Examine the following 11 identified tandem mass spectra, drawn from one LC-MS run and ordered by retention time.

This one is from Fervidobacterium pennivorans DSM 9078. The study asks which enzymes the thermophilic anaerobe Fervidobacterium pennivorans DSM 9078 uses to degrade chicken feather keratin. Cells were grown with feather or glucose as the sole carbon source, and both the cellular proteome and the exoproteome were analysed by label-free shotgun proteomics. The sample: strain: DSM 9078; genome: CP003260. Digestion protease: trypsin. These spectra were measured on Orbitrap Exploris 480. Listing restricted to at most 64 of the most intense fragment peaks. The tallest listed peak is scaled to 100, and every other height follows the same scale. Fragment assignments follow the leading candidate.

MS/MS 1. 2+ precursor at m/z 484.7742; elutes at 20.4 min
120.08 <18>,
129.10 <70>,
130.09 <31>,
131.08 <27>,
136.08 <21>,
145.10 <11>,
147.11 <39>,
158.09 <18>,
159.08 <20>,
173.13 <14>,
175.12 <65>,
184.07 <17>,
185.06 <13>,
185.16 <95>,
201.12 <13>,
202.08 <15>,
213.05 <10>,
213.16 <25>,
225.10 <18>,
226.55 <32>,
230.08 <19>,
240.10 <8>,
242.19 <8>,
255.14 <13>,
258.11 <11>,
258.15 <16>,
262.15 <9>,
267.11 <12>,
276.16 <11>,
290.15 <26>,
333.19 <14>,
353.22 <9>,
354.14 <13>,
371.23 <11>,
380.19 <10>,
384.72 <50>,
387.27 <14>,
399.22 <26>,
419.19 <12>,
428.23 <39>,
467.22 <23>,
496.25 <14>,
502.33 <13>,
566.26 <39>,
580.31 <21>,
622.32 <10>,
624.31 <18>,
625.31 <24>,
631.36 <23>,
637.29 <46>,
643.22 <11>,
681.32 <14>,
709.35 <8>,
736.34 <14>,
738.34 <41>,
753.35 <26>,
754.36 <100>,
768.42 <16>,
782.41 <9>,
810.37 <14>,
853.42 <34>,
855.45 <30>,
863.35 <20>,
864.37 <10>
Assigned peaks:
129.10  y1-H2O
384.72  y6++
428.23  y7++
147.11  y1
130.09  y1-NH3
855.45  y7
467.22  b4
631.36  y5
580.31  b5
258.15  y2-H2O
768.42  y6
173.13  a2
502.33  y4
201.12  b2
354.14  internal-SHE
276.16  y2
371.23  y3-H2O
380.19  internal-HEI
ID: ISHEILEK (prob. 99%)
Modifications: none
Error: +0.0 ppm
Source protein: Bifunctional protein PyrR (pyrR, H9UDB8)
Likely also present: IVEQYASR, charge 2, m/z 483.26; its peaks: y1 175.12, b2 213.16, y2 262.15, y3 333.19, y4 496.25, y5 624.31, y6 753.35

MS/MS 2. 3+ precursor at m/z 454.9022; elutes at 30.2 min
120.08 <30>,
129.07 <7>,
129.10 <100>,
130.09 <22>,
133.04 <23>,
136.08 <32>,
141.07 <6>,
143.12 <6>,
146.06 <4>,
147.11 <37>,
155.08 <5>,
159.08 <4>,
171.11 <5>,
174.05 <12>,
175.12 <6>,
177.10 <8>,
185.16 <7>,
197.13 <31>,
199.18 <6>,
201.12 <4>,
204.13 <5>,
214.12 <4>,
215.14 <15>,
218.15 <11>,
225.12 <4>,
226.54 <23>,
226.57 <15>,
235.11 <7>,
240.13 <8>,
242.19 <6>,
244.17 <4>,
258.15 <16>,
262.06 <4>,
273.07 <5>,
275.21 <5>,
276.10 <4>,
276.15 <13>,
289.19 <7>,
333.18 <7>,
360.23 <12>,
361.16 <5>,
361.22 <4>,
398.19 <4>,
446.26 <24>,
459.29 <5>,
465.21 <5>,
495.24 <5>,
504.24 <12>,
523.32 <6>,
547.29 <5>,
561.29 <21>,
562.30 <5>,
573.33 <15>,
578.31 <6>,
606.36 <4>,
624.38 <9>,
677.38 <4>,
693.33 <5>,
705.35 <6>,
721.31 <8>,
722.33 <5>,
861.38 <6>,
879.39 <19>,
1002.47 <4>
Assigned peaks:
129.10  y1-H2O
147.11  y1
446.26  y4
133.04  C(cam) immonium
130.09  y1-NH3
561.29  y5
879.39  y8
258.15  y2-H2O
215.14  a2
276.15  y2
504.24  y9++
624.38  b6-H2O
721.31  y6
861.38  y8-H2O
523.32  b5-H2O
495.24  y9-H2O++
361.16  y6++
225.12  b2-H2O
ID: ELLKGTC[Carbamidomethyl]DGIEK (prob. 99%)
Modifications: carbamidomethylation on C7
Error: -0.9 ppm
Source protein: Uncharacterized protein (Ferpe_0597, H9UB34)

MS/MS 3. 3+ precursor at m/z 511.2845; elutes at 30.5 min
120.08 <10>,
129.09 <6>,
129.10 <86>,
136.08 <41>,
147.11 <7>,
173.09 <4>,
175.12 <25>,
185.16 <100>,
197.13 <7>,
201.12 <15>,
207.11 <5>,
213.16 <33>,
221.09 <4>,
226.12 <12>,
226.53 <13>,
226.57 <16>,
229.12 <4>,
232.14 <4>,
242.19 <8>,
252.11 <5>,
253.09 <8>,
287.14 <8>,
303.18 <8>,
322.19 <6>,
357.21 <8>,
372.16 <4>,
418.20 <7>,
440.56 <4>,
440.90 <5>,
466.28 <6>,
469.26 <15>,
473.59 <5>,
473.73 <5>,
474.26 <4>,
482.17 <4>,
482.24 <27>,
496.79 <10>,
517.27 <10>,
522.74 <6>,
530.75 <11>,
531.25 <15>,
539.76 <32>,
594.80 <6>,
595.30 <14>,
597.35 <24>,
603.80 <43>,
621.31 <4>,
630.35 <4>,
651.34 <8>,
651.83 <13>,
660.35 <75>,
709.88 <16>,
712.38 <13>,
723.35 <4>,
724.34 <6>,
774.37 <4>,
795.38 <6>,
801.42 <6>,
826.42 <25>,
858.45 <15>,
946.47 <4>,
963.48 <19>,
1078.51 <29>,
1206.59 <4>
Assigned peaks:
185.16  a2
660.35  y10++
603.80  y9++
213.16  b2
539.76  y8++
1078.51  y8
482.24  y7++
175.12  y1
826.42  y6
597.35  y4
963.48  y7
709.88  y11++
469.26  y3
531.25  y8-H2O++ M+1
651.83  y10-NH3++
712.38  y5
530.75  y8-H2O++
120.08  F immonium
357.21  internal-LKD
253.09  internal-DH
242.19  internal-LK
651.34  y10-H2O++
322.19  y2
594.80  y9-H2O++
473.59  y11+++
252.11  internal-HN
473.73  y7-NH3++
440.56  y10+++
1206.59  y9
ID: LVLKDHNDKFFR (prob. 99%)
Modifications: none
Error: +0.6 ppm
Source protein: Arginine--tRNA ligase (argS, H9UA12)

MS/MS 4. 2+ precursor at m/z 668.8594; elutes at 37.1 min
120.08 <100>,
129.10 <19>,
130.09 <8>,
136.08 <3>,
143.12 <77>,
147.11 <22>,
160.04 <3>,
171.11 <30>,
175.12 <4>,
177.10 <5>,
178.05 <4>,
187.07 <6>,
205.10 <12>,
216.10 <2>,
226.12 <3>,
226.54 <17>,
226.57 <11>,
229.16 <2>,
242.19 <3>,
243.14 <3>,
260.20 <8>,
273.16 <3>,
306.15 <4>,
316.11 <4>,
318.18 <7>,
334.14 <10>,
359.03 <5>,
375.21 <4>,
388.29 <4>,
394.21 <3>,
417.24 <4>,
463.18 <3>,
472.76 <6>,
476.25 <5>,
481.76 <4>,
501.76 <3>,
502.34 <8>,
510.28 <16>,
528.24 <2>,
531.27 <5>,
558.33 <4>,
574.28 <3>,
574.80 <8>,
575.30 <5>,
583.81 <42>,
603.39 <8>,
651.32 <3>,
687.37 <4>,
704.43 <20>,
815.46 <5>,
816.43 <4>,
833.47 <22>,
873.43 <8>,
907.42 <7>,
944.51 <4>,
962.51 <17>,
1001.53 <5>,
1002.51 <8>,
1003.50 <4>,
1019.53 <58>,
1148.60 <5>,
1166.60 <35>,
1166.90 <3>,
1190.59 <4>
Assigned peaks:
120.08  F immonium
143.12  a2
1019.53  y9
583.81  y10++
1166.60  y10
171.11  b2
833.47  y7
147.11  y1
704.43  y6
129.10  y1-H2O
962.51  y8
510.28  y9++
205.10  internal-FG
334.14  internal-FGE
130.09  y1-NH3
260.20  y2
1002.51  y9-NH3
603.39  y5
574.80  y10-H2O++
502.34  y4
318.18  b3
187.07  internal-GE
472.76  y8-H2O++
177.10  internal-FG-CO
815.46  y7-H2O
575.30  y10-NH3++
1001.53  y9-H2O
1148.60  y10-H2O
375.21  b4
481.76  y8++
1190.59  b11
388.29  y3
944.51  y8-H2O
417.24  y7++
816.43  y7-NH3
316.11  internal-GEE
243.14  internal-NK
463.18  internal-FGEE
242.19  y2-H2O
501.76  y9-NH3++
216.10  internal-TN
ID: GIFGEETTNKIK (prob. 99%)
Modifications: none
Error: +0.6 ppm
Source protein: Oxidoreductase, aryl-alcohol dehydrogenase like protein (Ferpe_1012, H9UC78)

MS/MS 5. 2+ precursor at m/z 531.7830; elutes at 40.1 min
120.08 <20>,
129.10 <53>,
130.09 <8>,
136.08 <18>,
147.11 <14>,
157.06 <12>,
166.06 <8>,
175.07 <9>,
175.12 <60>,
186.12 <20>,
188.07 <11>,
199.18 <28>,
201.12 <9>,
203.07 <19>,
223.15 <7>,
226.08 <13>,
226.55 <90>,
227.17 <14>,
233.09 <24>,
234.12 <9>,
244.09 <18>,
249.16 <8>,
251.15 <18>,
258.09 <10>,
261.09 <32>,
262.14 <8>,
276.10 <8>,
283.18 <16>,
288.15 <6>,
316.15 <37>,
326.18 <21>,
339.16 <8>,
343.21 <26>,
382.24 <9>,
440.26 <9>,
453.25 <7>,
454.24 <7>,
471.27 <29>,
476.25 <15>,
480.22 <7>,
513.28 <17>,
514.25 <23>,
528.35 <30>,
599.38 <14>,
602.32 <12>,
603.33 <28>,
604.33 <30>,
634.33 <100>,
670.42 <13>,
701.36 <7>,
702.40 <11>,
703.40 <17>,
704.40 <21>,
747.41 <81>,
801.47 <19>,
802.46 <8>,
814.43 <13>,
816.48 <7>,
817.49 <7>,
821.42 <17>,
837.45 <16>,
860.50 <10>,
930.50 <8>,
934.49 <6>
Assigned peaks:
634.33  y5
747.41  y6
175.12  y1
316.15  b3
471.27  y4
343.21  y3
326.18  y3-NH3
203.07  b2
136.08  Y immonium
860.50  y7
175.07  a2
453.25  y4-H2O
454.24  y4-NH3
288.15  a3
ID: SDILYQPAR (prob. 99%)
Modifications: none
Error: +0.8 ppm
Source protein: histidine kinase (Ferpe_1664, H9UDX9)

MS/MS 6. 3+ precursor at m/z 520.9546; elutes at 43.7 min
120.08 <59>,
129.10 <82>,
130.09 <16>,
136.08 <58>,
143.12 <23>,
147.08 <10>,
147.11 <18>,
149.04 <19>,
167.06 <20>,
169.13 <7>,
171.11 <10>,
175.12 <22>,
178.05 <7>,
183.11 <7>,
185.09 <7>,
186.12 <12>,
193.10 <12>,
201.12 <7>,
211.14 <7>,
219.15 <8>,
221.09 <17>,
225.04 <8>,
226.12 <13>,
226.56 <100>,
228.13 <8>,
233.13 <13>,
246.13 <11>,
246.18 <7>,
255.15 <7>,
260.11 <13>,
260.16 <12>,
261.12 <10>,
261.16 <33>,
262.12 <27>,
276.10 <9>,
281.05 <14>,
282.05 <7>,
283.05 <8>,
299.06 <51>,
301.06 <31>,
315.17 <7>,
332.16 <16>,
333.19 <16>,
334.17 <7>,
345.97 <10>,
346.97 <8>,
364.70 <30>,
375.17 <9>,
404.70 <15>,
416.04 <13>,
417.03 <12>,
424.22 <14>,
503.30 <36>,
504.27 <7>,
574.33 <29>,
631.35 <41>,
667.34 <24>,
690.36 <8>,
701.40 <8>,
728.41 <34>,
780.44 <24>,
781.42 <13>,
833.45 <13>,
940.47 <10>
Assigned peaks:
136.08  Y immonium
631.35  y7
503.30  y5
728.41  y8
364.70  y8++
574.33  y6
175.12  y1
333.19  y3
226.12  b3-NH3
833.45  b8
186.12  b2
701.40  b7-H2O
228.13  internal-GIG
334.17  internal-GLY
315.17  internal-LSN
ID: GKGLYLSNPGAGIGTR (prob. 90%)
Modifications: none
Error: -0.0 ppm
Source protein: GTPase HflX (hflX, H9UAF7)

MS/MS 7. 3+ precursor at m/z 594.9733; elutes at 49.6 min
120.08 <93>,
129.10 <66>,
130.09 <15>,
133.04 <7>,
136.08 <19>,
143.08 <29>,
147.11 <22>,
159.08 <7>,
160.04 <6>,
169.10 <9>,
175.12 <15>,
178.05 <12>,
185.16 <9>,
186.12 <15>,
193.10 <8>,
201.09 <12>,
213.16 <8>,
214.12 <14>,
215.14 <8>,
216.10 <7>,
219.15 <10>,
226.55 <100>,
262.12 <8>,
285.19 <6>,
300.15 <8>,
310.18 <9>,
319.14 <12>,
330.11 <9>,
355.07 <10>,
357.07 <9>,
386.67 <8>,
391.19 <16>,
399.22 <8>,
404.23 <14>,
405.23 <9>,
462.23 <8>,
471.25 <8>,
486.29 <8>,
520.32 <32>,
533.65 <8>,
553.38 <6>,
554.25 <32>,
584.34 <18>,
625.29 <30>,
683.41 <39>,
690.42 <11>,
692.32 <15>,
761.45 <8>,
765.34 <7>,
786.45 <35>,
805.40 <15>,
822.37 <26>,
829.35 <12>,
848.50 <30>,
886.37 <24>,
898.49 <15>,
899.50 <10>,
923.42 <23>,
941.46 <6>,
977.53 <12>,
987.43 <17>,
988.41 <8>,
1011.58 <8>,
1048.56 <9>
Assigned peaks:
683.41  b7
554.25  y4
625.29  y5
822.37  y8-CH4SO
886.37  y8
923.42  y9-CH4SO
136.08  Y immonium
584.34  b6
987.43  y9
391.19  y3
175.12  y1
186.12  b2
829.35  y7
169.10  b2-NH3
386.67  y6++
399.22  internal-VDAI
300.15  internal-DAI
1011.58  b11
471.25  b5
216.10  internal-TGG
285.19  b3
ID: GKVDAIVLTGGM[Oxidation]AYSER (prob. 99%)
Modifications: oxidation on M12
Error: -0.1 ppm
Source protein: Probable butyrate kinase (buk, H9UAE2)
Likely also present: AAAESAGLPLYK, charge 2, m/z 595.82; its peaks: b2 143.08, y1 147.11, b3 214.12, y2 310.18, y4 520.32, y6 690.42, y7 761.45, y9 977.53

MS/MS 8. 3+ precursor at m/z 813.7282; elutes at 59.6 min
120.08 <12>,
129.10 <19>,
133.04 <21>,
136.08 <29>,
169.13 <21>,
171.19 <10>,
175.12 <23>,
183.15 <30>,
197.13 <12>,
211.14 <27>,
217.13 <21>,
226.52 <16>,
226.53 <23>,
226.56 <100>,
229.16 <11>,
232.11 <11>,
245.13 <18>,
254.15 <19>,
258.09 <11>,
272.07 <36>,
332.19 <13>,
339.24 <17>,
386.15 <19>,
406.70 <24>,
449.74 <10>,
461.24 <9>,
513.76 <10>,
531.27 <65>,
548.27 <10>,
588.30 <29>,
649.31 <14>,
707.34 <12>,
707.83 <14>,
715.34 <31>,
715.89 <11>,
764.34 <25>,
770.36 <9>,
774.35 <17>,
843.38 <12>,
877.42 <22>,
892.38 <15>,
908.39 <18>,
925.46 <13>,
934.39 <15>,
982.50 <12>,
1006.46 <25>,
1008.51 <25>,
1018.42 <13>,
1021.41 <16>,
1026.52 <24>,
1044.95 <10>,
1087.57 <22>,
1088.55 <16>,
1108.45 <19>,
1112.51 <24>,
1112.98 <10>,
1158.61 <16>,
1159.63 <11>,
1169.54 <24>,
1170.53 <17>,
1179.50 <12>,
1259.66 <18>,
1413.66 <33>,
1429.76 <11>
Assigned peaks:
1413.66  y13
715.34  b6
136.08  Y immonium
1006.46  y10
1008.51  b9-H2O
764.34  y8
1026.52  b9
406.70  b7++
1169.54  y11
877.42  y9
129.10  y1-H2O
649.31  y7
925.46  b8
120.08  F immonium
707.34  y13++
548.27  y6
513.76  b9++
461.24  y5
ID: RKEDGEPLTPFYEIDTSGGEAK (prob. 99%)
Modifications: none
Error: +1.1 ppm
Source protein: Dipeptidyl aminopeptidase/acylaminoacyl peptidase (Ferpe_1527, H9UDK2)

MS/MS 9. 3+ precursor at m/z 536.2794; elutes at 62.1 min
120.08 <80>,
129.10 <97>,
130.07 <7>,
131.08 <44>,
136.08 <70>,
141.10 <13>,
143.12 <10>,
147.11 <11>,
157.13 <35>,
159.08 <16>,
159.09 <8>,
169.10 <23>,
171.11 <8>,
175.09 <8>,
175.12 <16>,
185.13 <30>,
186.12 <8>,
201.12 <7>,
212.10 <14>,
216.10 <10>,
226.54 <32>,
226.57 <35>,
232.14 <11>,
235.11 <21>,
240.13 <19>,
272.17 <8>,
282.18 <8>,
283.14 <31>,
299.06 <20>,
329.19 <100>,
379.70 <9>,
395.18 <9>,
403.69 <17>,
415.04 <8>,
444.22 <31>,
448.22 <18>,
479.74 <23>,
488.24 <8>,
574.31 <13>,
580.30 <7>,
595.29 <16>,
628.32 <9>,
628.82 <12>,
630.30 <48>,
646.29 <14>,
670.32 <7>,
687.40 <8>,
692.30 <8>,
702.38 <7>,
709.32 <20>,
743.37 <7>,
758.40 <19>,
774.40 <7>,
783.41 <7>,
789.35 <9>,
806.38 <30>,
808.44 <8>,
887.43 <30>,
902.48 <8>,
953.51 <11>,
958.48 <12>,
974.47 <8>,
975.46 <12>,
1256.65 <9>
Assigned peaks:
120.08  F immonium
444.22  y8-H2O++
887.43  y8-H2O
806.38  y7
709.32  y6
448.22  y4
403.69  y7++
175.12  y1
595.29  y5
975.46  y9-NH3
232.14  y2
216.10  y4-NH3++
789.35  y7-NH3
395.18  y7-NH3++
692.30  y6-NH3
974.47  y9-H2O
702.38  b6
ID: MKLIESVPNFSEGR (prob. 99%)
Modifications: none
Error: -1.3 ppm
Source protein: glutamate formimidoyltransferase (Ferpe_1011, H9UC77)

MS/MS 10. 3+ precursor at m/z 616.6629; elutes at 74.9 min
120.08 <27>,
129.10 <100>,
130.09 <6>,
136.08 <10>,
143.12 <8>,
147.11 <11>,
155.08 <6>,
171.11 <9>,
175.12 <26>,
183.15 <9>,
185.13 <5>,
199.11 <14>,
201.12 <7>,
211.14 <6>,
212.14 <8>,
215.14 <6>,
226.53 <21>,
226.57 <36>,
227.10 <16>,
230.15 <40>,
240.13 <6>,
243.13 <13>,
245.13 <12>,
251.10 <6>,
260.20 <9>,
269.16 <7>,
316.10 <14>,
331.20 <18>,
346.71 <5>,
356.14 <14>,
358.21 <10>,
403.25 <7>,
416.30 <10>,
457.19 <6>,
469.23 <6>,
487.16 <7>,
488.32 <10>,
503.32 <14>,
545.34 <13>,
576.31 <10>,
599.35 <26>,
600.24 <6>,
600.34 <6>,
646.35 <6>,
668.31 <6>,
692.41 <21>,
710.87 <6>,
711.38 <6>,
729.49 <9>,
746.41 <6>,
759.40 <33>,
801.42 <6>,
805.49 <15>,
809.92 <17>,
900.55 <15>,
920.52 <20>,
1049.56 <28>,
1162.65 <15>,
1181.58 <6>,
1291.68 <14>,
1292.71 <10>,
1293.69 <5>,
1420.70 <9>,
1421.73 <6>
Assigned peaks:
230.15  b2
759.40  y12++
1049.56  y8
120.08  F immonium
175.12  y1
692.41  y5
920.52  y7
331.20  b3
809.92  y13++
227.10  internal-PE
805.49  y6
1162.65  y9
199.11  internal-TP
356.14  internal-PEE
545.34  y4
243.13  internal-EL
416.30  y3
171.11  internal-TP-CO
212.14  b2-H2O
403.25  y6++
711.38  y11++ M+1
215.14  internal-EL-CO
710.87  y11++
646.35  y10++
457.19  internal-TPEE
469.23  internal-PEEL
346.71  y5++
ID: TKTPEELEDLFEKIR (prob. 99%)
Modifications: none
Error: -0.4 ppm
Source protein: Ribosomal protein uS12 methylthiotransferase RimO (rimO, H9UDW7)

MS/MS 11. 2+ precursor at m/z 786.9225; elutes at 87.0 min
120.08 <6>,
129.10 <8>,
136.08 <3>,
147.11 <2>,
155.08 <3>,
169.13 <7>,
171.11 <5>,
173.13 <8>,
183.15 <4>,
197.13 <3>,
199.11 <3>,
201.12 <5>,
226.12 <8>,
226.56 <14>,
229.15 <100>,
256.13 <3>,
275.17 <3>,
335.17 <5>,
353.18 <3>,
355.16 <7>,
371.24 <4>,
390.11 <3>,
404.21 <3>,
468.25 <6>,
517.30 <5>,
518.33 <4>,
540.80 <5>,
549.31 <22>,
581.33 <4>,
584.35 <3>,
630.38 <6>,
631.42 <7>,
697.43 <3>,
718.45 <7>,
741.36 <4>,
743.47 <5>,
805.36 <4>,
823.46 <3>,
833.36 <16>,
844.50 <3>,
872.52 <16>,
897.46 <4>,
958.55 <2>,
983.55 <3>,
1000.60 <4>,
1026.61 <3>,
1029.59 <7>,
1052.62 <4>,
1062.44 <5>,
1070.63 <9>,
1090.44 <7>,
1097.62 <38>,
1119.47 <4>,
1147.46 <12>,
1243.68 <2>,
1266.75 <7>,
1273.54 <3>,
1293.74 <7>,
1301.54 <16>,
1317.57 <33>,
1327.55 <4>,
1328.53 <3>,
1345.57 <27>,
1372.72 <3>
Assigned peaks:
173.13  a2
1029.59  y9
120.08  F immonium
201.12  b2
371.24  y3
584.35  y5
1372.72  y12
844.50  y7
697.43  y6
958.55  y8
1243.68  y11
ID: TVEDVANFLNVPVR (prob. 90%)
Modifications: none
Error: -0.2 ppm
Source protein: Proline--tRNA ligase (proS, H9UAR4)